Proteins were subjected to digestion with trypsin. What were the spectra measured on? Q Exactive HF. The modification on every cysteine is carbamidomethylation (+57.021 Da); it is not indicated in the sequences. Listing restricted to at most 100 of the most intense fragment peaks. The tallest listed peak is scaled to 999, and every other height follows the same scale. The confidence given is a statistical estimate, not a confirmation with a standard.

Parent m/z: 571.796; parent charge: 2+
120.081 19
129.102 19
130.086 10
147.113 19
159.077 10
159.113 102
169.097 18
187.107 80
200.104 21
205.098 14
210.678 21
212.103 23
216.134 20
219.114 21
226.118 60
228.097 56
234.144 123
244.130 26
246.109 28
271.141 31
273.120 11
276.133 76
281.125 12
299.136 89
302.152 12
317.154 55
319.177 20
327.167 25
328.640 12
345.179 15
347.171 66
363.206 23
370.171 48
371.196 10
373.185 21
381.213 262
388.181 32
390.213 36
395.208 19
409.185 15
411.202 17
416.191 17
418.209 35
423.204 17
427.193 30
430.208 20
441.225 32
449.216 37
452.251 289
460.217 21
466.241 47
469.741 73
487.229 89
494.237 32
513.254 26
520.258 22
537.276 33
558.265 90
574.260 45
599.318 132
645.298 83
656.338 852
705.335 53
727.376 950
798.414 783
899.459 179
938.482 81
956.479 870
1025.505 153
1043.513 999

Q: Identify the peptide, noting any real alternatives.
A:
#1 VSGTAAGFAFSK, 99%

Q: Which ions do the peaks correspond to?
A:
ion	m/z
imm(F)	120.081
y1-18	129.102
y1-17	130.086
y1	147.113
internal GT	159.077
a2	159.113
b2-18	169.097
b2	187.107
internal AAG	200.104
internal GF	205.098
a3	216.134
internal FA	219.114
b3-18	226.118
internal SGT-18	228.097
y2	234.144
b3	244.130
internal SGT	246.109
internal AGF	276.133
b4-18	327.167
b4	345.179
internal AAGF	347.171
y3-18	363.206
y3	381.213
internal GFAF	423.204
y9-18^2	441.225
y4	452.251
y10-18^2	469.741
y11-18^2	513.254
y5	599.318
y6	656.338
y7	727.376
y8	798.414
y9	899.459
y10	956.479
y11-18	1025.505
y11	1043.513

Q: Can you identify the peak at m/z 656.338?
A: The peak at m/z 656.338 is y6: the last 6 residues (GFAFSK), charge 1+.